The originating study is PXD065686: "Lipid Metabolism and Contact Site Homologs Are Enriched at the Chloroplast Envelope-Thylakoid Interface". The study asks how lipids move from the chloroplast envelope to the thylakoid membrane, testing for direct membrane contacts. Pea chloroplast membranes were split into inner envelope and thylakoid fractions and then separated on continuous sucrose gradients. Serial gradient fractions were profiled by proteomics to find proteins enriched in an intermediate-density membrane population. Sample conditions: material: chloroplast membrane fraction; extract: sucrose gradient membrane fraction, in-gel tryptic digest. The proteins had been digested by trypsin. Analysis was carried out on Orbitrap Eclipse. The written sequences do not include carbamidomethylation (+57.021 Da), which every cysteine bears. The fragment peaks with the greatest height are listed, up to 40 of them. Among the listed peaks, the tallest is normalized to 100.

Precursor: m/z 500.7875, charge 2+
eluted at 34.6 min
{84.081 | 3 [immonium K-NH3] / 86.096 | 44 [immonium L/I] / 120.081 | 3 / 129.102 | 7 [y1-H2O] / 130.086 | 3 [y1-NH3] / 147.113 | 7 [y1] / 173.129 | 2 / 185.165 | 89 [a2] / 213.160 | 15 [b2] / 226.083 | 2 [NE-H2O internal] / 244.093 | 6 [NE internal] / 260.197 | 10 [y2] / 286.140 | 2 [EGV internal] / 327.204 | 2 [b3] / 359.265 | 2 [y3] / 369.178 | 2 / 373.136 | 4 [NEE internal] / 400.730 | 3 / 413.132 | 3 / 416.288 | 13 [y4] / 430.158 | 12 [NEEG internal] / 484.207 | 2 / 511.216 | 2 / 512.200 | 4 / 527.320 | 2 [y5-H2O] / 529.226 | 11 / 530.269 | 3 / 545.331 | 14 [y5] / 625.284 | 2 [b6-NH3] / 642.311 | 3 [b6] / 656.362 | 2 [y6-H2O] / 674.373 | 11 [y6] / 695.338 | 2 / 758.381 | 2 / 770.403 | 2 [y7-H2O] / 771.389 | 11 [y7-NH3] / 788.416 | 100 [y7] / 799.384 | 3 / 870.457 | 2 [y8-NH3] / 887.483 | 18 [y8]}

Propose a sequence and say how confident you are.
LVNEEGVLK, secure

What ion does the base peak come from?
m/z 788.416, ion y7, the last 7 residues (NEEGVLK), charge 1+.

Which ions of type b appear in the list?
b2, b3 and b6.